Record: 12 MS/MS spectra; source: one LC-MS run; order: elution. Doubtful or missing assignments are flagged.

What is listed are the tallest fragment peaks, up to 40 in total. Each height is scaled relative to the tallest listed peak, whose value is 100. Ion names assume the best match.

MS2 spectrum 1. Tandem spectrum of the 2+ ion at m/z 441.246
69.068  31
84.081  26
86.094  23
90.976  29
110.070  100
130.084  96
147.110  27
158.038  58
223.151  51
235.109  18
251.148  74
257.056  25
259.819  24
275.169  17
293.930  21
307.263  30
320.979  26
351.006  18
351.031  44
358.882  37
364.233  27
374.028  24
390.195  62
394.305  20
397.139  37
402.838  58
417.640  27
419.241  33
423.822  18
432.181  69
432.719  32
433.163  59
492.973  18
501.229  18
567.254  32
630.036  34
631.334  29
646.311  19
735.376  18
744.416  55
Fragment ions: {"y1 +K": 147.110, "y3 +GA": 275.169, "y4 +N[Deamidated]": 390.195, "y6 +IQ": 631.334, "y7 +L": 744.416, "b2 +HL": 251.148, "b3 +I": 364.233, "b7": 735.376, "y1-NH3": 130.084, "y5-NH3": 501.229, "a2": 223.151, "imm(K-NH3)": 84.081, "imm(L/I)": 86.094, "imm(H)": 110.070}
What it could be:
#1 HLIQN[Deamidated]GAK: very strong
Intensity explained: 43%
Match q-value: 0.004
From protein: Phosphoglycerate kinase (L484_003011, W9R524)

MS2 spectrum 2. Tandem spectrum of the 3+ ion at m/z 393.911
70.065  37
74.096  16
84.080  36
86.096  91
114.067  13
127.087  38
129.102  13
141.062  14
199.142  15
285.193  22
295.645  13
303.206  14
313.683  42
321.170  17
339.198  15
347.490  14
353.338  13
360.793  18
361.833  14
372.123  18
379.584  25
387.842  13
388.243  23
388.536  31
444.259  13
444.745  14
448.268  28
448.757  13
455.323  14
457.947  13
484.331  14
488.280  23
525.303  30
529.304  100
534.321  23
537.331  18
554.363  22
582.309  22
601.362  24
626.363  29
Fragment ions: none
What it could be: none found

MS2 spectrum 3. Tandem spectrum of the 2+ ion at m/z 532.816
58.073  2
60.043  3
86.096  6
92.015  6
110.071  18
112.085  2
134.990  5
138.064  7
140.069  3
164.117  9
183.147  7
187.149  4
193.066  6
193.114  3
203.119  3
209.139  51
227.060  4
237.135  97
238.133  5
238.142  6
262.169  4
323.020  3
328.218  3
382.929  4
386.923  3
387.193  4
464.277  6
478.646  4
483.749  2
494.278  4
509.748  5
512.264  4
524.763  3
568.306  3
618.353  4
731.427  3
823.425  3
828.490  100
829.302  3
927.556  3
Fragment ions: {"y6": 618.353, "y7 +I": 731.427, "y8 +P": 828.490, "y9 +V": 927.556, "y9^2": 464.277, "b2 +HV": 237.135, "a2": 209.139, "imm(S)": 60.043, "imm(L/I)": 86.096, "imm(H)": 110.071}
What it could be:
#1 HVPISLAGTR[Methyl]: very weak

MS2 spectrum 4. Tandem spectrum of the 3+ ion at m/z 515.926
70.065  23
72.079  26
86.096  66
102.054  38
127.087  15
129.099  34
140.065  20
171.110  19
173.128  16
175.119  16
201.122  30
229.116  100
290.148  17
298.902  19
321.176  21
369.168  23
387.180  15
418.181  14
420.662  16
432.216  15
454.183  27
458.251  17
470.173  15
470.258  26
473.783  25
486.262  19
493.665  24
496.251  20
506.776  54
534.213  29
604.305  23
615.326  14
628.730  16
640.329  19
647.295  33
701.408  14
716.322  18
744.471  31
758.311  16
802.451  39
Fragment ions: {"y1 +R": 175.119, "y2 +D": 290.148, "y4 +ED": 534.213, "y5 +I": 647.295, "b3 +KEE": 387.180, "b4 +V": 486.262, "b5-NH3": 640.329, "imm(V)": 72.079, "imm(L/I)": 86.096, "imm(E)": 102.054}
What it could be:
#1 KEEVK[Carbamyl]IEIEDDR: moderate
#2 K[Carbamyl]EEVKIEIEDDR: very weak
The doubt is over which residue is modified.
From protein: SHSP domain-containing protein (L484_000756, W9R7P7)

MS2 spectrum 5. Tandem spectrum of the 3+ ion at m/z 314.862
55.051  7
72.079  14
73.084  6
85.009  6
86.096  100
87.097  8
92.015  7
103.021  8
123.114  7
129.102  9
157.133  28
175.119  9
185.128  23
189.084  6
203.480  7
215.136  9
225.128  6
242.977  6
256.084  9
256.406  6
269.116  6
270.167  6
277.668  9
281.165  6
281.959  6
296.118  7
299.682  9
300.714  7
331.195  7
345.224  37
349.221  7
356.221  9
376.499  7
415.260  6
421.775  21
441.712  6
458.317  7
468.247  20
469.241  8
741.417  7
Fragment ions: {"y1 +R": 175.119, "y3 +GL": 345.224, "b2 +AI": 185.128, "b5^2 +EK[Carbamyl]L": 299.682, "y6-NH3": 741.417, "b4-NH3": 468.247, "a2": 157.133, "imm(L/I)": 86.096}
What it could be:
#1 AIEK[Carbamyl]LGLR: strong
Intensity explained: 49%
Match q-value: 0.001

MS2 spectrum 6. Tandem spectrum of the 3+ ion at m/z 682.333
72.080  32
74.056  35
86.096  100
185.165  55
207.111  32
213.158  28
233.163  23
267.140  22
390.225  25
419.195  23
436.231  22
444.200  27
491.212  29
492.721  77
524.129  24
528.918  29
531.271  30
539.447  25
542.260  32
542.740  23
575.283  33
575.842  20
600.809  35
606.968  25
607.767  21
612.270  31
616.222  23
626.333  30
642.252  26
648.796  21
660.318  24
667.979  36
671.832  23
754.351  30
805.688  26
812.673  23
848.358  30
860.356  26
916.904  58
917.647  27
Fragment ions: none
What it could be: no confident match

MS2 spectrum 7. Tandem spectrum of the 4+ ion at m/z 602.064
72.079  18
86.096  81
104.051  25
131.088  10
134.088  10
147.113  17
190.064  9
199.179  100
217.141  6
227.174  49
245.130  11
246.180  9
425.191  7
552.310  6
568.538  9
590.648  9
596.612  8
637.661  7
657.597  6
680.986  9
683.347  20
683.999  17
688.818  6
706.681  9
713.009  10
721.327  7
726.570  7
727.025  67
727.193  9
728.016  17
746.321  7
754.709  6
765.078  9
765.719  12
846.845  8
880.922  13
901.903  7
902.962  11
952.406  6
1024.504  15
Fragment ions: none
What it could be: no confident match

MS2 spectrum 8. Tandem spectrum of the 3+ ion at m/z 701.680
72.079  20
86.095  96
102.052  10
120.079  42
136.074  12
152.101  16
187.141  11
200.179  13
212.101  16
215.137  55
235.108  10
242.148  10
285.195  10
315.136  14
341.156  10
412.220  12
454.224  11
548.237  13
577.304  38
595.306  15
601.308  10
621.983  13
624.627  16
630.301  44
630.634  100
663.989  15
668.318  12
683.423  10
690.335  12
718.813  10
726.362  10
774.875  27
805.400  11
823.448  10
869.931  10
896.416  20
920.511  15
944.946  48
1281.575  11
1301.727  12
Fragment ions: none
What it could be: no confident match

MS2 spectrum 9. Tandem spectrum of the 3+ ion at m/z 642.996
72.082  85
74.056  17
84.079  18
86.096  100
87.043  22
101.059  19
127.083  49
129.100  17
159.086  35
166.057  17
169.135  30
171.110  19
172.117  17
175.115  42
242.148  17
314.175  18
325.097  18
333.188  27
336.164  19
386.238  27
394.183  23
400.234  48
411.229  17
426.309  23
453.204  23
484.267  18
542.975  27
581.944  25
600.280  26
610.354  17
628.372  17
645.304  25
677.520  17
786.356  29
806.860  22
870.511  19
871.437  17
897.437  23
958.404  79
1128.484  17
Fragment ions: none
What it could be: unknown

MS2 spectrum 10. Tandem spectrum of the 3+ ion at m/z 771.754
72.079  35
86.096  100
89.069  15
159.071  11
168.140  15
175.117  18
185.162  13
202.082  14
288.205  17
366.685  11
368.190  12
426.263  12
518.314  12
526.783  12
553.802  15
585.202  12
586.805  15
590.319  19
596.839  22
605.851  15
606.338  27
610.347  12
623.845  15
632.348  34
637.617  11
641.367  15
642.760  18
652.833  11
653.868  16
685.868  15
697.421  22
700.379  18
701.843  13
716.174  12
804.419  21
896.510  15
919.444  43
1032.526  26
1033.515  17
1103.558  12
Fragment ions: {"y1 +R": 175.117, "y2 +L": 288.205, "y5 +SSQ": 590.319, "y7 +DV": 804.419, "y8 +D": 919.444, "y9 +I": 1032.526, "y10 +A": 1103.558, "y12^2 +NS": 652.833, "b6": 697.421, "b8 +AQ": 896.510, "b11^2 +LNS": 605.851, "b12^2 +A": 641.367, "y11-H2O^2": 586.805, "b11-H2O^2": 596.839, "b12-H2O^2": 632.348, "a2": 185.162, "internal NS": 202.082, "imm(V)": 72.079, "imm(L/I)": 86.096}
What it could be:
#1 VLAEK[Carbamyl]IAQLNSAIDDVSSQLR: moderate
#2 [Carbamyl]-VLAEKIAQLNSAIDDVSSQLR: very weak
The doubt is over which residue is modified.
From protein: Localized to the inner membrane of the chloroplast (L484_024832, W9QWH0)

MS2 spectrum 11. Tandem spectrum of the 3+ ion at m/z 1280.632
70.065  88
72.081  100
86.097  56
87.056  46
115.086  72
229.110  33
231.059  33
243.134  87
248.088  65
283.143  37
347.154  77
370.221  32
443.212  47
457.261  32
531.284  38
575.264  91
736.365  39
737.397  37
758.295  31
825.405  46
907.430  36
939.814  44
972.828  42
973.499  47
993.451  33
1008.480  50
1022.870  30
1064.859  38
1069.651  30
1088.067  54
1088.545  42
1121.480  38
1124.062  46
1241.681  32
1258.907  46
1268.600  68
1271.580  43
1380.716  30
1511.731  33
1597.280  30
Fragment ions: {"y2 +DN": 248.088, "y3 +V": 347.154, "y5 +EV": 575.264, "b9": 825.405, "b15": 1380.716, "b16 +M": 1511.731, "b22^2": 1088.545, "b23^2 +A": 1124.062, "y2-NH3": 231.059, "y23-NH3^2": 1271.580, "b8-H2O": 736.365, "internal LE": 243.134, "internal EVVD": 443.212, "internal TLIE": 457.261, "imm(P)": 70.065, "imm(V)": 72.081, "imm(L/I)": 86.097, "imm(N)": 87.056}
What it could be:
#1 SDVPQGGLANVAATVMN[Deamidated]LHGLEAPSNYETTLIEVVDN: very weak
#2 SDVPQGGLANVAATVMNLHGLEAPSNYETTLIEVVDN picked at isotope +1: very weak
The 1 Da shift has two readings: isotope or deamidation.

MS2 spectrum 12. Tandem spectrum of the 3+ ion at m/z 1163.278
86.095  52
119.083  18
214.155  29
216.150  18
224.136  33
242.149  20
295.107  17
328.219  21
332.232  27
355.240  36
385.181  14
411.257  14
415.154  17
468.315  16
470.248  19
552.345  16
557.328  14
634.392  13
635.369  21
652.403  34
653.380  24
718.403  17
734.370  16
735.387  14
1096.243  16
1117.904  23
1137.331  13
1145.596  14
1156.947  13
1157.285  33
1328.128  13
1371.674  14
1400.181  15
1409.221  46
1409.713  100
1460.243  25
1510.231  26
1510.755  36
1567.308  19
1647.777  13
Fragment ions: {"y3 +GKK": 332.232, "y4^2 +D": 224.136, "y12": 1371.674, "y14 +FE": 1647.777, "y26^2": 1409.713, "y27^2 +T": 1460.243, "y28^2 +T": 1510.755, "y29^2 +L": 1567.308, "b2 +QL": 242.149, "b3 +L": 355.240, "b4 +L": 468.315, "b5-NH3": 552.345, "b6-H2O": 652.403, "b6-NH3": 653.380, "a2": 214.155, "precursor-H2O^3": 1157.285, "imm(L/I)": 86.095}
What it could be:
#1 QLLLTTPGLGEYISGAILFEETLYQ[Deamidated]STTDGKK: moderate

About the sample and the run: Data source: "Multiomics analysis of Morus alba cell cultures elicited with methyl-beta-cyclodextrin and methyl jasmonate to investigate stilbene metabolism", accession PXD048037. Organism(s): Morus alba. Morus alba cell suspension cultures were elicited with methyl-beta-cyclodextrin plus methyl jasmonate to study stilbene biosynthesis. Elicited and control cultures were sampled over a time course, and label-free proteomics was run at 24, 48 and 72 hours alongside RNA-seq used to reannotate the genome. Sample conditions: material: suspension culture cells; extract: total protein, phenol extraction, tryptic digest. Proteolytic enzyme: trypsin. The instrument was 6550 iFunnel Q-TOF LC/MS, and the fragmentation method was CID.